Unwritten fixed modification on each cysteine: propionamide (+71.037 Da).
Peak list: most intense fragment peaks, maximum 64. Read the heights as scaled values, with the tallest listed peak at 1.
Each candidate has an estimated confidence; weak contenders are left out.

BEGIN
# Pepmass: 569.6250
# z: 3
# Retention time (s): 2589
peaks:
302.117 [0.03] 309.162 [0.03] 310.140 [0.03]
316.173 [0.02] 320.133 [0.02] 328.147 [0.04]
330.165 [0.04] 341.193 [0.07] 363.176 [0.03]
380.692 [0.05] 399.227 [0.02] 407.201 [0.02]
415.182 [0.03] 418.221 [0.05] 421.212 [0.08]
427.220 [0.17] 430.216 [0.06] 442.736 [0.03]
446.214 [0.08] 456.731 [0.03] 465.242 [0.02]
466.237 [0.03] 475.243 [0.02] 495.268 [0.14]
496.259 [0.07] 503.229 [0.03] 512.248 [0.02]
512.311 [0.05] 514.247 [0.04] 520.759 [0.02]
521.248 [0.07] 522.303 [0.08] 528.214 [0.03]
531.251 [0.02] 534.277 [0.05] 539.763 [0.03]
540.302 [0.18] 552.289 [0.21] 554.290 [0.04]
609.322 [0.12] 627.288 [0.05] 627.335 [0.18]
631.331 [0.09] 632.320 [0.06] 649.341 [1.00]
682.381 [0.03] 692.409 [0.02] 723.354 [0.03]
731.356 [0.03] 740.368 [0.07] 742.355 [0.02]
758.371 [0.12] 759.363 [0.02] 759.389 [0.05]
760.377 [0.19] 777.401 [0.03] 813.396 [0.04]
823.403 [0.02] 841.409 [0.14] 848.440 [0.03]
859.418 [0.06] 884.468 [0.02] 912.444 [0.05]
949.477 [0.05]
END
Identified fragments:
b(3)-H2O	310.140
b(3)	328.147
int TEV	330.165
y(3)	341.193
y(8)-NH3++	380.692
a(4)	399.227
b(4)	427.220
int PGPGH	446.214
y(10)-H2O++	466.237
y(10)++	475.243
y(5)	495.268
a(5)	512.311
b(5)-H2O	522.303
b(5)	540.302
y(6)	552.289
b(6)-H2O	609.322
b(6)	627.335
y(7)-NH3	632.320
y(7)	649.341
b(7)-H2O	740.368
b(7)	758.371
y(8)-NH3	760.377
y(8)	777.401
b(8)-H2O	841.409
y(9)	848.440
b(8)	859.418
b(9)-H2O	912.444
y(10)	949.477
Assignment: PTEVLSMTAQPGPGHGK (confidence 0.99)
Formula: C73H119N21O24S; Calculated mass: 1705.8458 Da; Intensity explained: 72%; Measured neutral mass: 1705.853 Da; Order not shown by the fragments: P1-E3, P13-G14, H15-K17

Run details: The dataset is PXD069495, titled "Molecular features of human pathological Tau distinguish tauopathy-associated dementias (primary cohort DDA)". The sample was obtained from Homo sapiens. The sample: material: cerebral cortex; clinical group: chronic traumatic encephalopathy; extract: sarkosyl-insoluble fraction. Digestion: trypsin. Analysis was carried out on timsTOF Pro.